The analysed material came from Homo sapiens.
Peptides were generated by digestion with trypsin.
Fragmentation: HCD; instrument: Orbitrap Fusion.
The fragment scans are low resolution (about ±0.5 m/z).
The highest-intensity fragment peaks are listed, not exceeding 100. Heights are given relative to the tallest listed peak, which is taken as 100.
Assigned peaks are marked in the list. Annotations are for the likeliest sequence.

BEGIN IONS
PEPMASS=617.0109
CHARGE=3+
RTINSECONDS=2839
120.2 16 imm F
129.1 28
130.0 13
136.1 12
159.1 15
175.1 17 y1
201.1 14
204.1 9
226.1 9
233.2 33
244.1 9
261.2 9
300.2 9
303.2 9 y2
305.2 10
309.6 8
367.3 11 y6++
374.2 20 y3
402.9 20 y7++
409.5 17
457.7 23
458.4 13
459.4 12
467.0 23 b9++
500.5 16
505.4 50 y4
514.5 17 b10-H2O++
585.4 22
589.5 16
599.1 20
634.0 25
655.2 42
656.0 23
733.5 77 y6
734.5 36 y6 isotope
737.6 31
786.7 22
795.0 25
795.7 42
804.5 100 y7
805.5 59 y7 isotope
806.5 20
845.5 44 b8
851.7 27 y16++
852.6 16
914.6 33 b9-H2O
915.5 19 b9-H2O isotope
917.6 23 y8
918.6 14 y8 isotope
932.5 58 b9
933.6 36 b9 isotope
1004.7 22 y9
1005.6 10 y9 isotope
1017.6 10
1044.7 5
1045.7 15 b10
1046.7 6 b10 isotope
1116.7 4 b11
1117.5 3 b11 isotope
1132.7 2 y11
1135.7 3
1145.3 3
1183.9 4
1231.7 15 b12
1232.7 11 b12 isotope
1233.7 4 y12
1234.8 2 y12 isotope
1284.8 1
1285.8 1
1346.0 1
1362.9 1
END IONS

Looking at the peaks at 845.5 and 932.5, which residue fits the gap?
Here the gap is 87.0, a match for serine (S) with its residue mass of 87.0.

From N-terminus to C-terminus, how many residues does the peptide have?
It has 17 residues.

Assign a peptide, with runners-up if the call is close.
FQRAITGASLADIMAKR, probability 0.99

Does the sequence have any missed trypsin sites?
Yes: after R3 and K16 (2 in all).